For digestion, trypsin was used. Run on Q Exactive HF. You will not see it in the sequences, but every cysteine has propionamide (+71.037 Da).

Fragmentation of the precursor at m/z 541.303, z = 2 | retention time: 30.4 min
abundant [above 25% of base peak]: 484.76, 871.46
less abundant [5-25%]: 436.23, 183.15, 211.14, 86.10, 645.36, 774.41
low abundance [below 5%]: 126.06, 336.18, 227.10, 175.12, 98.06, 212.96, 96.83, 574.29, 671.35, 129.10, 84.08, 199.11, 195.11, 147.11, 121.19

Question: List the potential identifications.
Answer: IPPEGSAALAR [confident, 99%]

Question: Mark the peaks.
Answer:
175.12,y1
645.36,y7
774.41,y8
871.46,y9
436.23,y9^2
484.76,y10^2
211.14,b2
183.15,a2
195.11,internal PP
199.11,internal PE-28
227.10,internal PE
86.10,imm. L/I

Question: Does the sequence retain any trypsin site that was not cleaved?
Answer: No site was missed.

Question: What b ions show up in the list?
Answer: b2.

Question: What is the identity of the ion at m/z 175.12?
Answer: At m/z 175.12 the ion is y1, which denotes the last residue (R), charge 1+.